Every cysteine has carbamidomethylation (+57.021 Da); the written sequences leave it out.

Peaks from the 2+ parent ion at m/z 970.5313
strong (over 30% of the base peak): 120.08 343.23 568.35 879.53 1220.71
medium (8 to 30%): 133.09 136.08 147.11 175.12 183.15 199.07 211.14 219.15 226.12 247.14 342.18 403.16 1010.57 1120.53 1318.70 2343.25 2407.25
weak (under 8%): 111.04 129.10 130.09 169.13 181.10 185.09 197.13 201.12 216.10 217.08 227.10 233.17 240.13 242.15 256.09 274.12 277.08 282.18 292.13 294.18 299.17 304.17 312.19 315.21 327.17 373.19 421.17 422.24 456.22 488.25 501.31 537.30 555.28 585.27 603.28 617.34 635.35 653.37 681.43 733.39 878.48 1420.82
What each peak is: {"y1 +K": 147.11, "y3 +PV": 343.23, "y5 +PQ": 568.35, "y6 +L": 681.43, "y8 +PT": 879.53, "y9 +M": 1010.57, "y11 +PI": 1220.71, "y13 +SL": 1420.82, "b2 +VF": 247.14, "b3 +G": 304.17, "y1-H2O": 129.10, "y1-NH3": 130.09, "b4-H2O": 373.19, "a2": 219.15, "int(PV-CO)": 169.13, "int(LP-CO)": 183.15, "int(PV)": 197.13, "int(SE-H2O)": 199.07, "int(SL)": 201.12, "int(LP)": 211.14, "int(SE)": 217.08, "int(PQ)": 226.12, "int(FGS-H2O)": 274.12, "int(FGS)": 292.13, "int(PTL-H2O)": 294.18, "int(PTL)": 312.19, "int(PIM)": 342.18, "int(FGSE)": 421.17, "int(PQPV)": 422.24, "int(PTLPQ)": 537.30, "int(PIMPTL)": 653.37, "imm F": 120.08}
Proposed peptide: VFGSESLPIMPTLPQPVK
How sure: high, 99%
Mods: none
Chemical formula: C90H146N20O25S
Monoisotopic mass: 1939.0489 Da
Precursor error: -0.4 ppm
Intensity explained: 68%
Backbone bonds with an ion: 10 of 17
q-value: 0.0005
Residues whose order the peaks leave open: V1-F2, S4-E5, S6-L7, P8-I9, P11-T12, P14-Q15, P16-V17

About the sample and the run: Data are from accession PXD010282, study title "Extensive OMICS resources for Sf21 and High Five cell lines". Organisms in this study: Spodoptera frugiperda and Trichoplusia ni. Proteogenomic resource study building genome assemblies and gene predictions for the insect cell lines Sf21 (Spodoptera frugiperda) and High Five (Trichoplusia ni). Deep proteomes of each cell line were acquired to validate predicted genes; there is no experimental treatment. Sample details: strain: Sf21; material: cells; extract: tryptic peptides, high pH reversed-phase prefractionated; method: MaxQuant Andromeda peak list, HCD FTMS. The peptides result from digestion with trypsin. Charge deconvolution was applied to those fragments whose charge was readable.